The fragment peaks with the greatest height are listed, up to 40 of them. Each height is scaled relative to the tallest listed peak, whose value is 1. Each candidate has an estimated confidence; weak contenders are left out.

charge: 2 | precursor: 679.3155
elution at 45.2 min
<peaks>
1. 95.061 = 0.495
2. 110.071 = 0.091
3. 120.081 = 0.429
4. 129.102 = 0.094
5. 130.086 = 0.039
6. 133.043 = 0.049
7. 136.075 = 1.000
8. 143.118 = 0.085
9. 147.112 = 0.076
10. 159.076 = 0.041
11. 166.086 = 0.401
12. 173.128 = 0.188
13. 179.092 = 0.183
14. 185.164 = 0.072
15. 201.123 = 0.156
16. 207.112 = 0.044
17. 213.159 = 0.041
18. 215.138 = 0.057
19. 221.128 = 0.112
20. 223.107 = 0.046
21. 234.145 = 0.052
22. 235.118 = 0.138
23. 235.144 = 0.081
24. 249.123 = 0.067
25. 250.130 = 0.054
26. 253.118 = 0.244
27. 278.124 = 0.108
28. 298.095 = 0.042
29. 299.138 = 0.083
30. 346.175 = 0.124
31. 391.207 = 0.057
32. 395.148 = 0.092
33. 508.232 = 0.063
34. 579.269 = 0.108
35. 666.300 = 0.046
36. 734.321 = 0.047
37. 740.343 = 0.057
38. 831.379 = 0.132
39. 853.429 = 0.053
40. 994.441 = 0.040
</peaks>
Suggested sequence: LSYYPHC(+57.02)LASF
Posterior probability: 0.99
PTMs: carbamidomethylation on C7
Elemental formula: C64H88N14O17S
Error: -0.6 ppm
Explained intensity: 64%
Backbone bonds with an ion: 6 of 10
Explained peaks:
- 110.071: H immonium
- 120.081: F immonium
- 133.043: C(cam) immonium
- 136.075: Y immonium
- 159.076: int AS
- 166.086: y1
- 173.128: a2
- 201.123: b2
- 235.118: int PH
- 253.118: y2
- 298.095: int HC(+57.02)
- 346.175: b3-H2O
- 395.148: int PHC(+57.02)
- 508.232: int PHC(+57.02)L
- 579.269: int PHC(+57.02)LA
- 666.300: int PHC(+57.02)LAS
- 734.321: y6
- 831.379: y7
- 994.441: y8

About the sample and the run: Recorded for this sample: material: liver. Digestion was done with trypsin. Fragmentation mode: HCD.